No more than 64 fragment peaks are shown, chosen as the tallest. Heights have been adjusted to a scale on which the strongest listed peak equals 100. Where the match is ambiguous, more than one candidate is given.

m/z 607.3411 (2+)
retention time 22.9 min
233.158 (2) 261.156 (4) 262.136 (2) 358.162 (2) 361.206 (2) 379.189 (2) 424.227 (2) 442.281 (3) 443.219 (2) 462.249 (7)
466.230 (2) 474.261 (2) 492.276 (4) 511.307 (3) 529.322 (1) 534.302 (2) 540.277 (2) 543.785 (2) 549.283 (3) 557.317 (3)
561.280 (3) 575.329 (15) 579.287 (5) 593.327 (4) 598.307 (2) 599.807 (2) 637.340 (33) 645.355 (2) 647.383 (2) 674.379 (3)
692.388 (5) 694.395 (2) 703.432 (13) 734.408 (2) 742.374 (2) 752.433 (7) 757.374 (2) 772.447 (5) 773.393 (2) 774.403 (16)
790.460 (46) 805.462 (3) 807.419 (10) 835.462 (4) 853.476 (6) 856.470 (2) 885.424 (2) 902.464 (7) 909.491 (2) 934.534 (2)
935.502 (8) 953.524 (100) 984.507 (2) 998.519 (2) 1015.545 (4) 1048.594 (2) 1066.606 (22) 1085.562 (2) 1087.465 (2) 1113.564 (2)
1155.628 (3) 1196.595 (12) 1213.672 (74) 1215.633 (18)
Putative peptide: FLYSKLTVDK, probability 0.99
Modified residues: none
Chemical formula: C58H92N12O16
Calculated monoisotopic mass: 1212.6754 Da
Error: -6.4 ppm
Intensity explained: 66%
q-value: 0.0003
Precursor neutral mass: 1212.668 Da
Residues the ladder does not order: none
Ions assigned:
233.158 a2
261.156 b2
262.136 y2
361.206 y3
379.189 YSK internal
424.227 b3
462.249 y4
492.276 LYSK internal
534.302 b9++
557.317 y5-H2O
575.329 y5
703.432 y6
734.408 b6-H2O
752.433 b6
772.447 y7-H2O
790.460 y7
835.462 b7-H2O
853.476 b7
934.534 b8-H2O
935.502 b8-NH3
953.524 y8
1048.594 y9-H2O
1066.606 y9
1213.672 precursor

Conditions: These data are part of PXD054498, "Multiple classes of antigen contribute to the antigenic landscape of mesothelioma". Organism: Homo sapiens. The sample: material: pleural effusion cells; clinical group: epithelioid malignant pleural mesothelioma; extract: HLA class I peptides (W6/32 immunoprecipitation). Keep in mind that nobody digested this sample with a protease before measuring it. MS used: Bruker Daltonics timsTOF series.